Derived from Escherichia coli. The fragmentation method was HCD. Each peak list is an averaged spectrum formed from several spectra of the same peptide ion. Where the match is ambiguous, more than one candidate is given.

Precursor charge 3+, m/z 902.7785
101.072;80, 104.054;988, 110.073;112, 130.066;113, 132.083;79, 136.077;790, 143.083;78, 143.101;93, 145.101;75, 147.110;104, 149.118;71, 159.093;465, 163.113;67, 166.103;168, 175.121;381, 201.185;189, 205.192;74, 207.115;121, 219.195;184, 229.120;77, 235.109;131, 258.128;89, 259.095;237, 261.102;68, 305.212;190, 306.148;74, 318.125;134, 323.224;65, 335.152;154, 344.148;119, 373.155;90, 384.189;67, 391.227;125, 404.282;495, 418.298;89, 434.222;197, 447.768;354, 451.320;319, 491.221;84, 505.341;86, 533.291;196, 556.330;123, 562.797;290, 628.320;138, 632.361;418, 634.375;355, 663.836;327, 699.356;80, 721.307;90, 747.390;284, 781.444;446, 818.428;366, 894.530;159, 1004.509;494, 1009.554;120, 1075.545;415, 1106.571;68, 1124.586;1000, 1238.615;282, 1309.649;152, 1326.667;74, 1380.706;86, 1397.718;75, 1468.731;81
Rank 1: [+304.2054]-VTEFIDDMAAAYAWADVVVC[+57.0215]R
Confidence: 0.99
PTMs: an iTRAQ 8-plex tag on the N-terminus and carbamidomethylation on C20
Intensity explained: 71%
Protein: UDP-N-acetylglucosamine--N-acetylmuramyl-(pentapeptide) pyrophosphoryl-undecaprenol N-acetylglucosamine transferase (murG, P17443)
Residues: 240-260
Organism: Escherichia coli
Residues whose order the peaks leave open: T2-E3, M8-A9
Peak assignments:
101.072;80 "unknown", 104.054;988 "Imm-M", 110.073;112 "unknown", 130.066;113 "unknown", 132.083;79 "unknown", 136.077;790 "Imm-Y", 143.083;78 "int. AA", 143.101;93 "unknown", 145.101;75 "unknown", 147.110;104 "unknown", 149.118;71 "unknown", 159.093;465 "Imm-W", 163.113;67 "unknown", 166.103;168 "unknown", 175.121;381 "y1", 201.185;189 "unknown", 205.192;74 "unknown", 207.115;121 "int. AY-CO", 219.195;184 "unknown", 229.120;77 "int. ID", 235.109;131 "int. AY", 258.128;89 "int. AW", 259.095;237 "unknown", 261.102;68 "unknown", 305.212;190 "tag ion", 306.148;74 "int. AAY", 318.125;134 "y2-NH3", 323.224;65 "unknown", 335.152;154 "y2", 344.148;119 "int. IDD", 373.155;90 "int. WAD", 384.189;67 "unknown", 391.227;125 "unknown", 404.282;495 "b1", 418.298;89 "unknown", 434.222;197 "y3", 447.768;354 "unknown", 451.320;319 "unknown", 491.221;84 "int. FIDD", 505.341;86 "unknown", 533.291;196 "y4", 556.330;123 "unknown", 562.797;290 "unknown", 628.320;138 "unknown", 632.361;418 "y5", 634.375;355 "b3", 663.836;327 "unknown", 699.356;80 "unknown", 721.307;90 "unknown", 747.390;284 "y6", 781.444;446 "b4", 818.428;366 "y7", 894.530;159 "b5", 1004.509;494 "y8", 1009.554;120 "b6", 1075.545;415 "y9", 1106.571;68 "b7-H2O", 1124.586;1000 "b7", 1238.615;282 "y10", 1309.649;152 "y11", 1326.667;74 "b9", 1380.706;86 "unknown", 1397.718;75 "b10", 1468.731;81 "b11"